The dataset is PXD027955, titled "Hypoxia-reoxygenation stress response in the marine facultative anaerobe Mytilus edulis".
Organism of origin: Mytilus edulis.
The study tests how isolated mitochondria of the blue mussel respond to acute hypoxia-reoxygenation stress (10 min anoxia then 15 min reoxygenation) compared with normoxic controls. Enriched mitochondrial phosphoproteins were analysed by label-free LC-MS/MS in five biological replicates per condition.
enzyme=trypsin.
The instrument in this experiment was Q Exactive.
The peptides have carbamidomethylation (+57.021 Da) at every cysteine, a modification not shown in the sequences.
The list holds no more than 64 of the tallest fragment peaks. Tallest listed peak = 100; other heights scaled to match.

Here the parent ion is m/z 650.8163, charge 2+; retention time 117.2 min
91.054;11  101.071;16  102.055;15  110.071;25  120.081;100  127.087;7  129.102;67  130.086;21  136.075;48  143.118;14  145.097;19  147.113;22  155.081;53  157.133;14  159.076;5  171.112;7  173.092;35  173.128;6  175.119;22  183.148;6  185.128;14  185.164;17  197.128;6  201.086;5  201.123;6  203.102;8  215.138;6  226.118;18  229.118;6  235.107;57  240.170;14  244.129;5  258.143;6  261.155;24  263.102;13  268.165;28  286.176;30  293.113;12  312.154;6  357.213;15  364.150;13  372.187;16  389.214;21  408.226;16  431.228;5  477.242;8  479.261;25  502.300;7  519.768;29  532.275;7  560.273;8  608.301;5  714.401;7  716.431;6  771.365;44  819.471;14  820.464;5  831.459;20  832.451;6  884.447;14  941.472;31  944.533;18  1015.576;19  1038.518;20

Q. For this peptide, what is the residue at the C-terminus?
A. It is lysine (K).

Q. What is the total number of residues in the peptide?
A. Length: 11 residues.

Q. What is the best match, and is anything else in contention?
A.
* DFPGIYEAFNK, 99%

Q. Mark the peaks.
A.
y1 147.113
y2 261.155
y3 408.226
y4 479.261
y5 608.301
y6 771.365
y7 884.447
y8 941.472
y9 1038.518
y9 2+ 519.768
b2 263.102
y1-H2O 129.102
y1-NH3 130.086
y2-NH3 244.129
a2 235.107
internal-PG-CO 127.087
internal-GI-CO 143.118
internal-PG 155.081
internal-GI 171.112
internal-EA 201.086
internal-PGI 268.165
internal-YE 293.113
internal-YEA 364.150
internal-PGIY 431.228
internal-PGIYE 560.273
Imm-E 102.055
Imm-F 120.081
Imm-Y 136.075
Probably mixed in: TAIAIDTIINQK (2+, m/z 650.88): b2 173.092, b3 286.176, b4 357.213, y3 389.214, y4 502.300, y6 716.431, y7 831.459, y8 944.533, y9 1015.576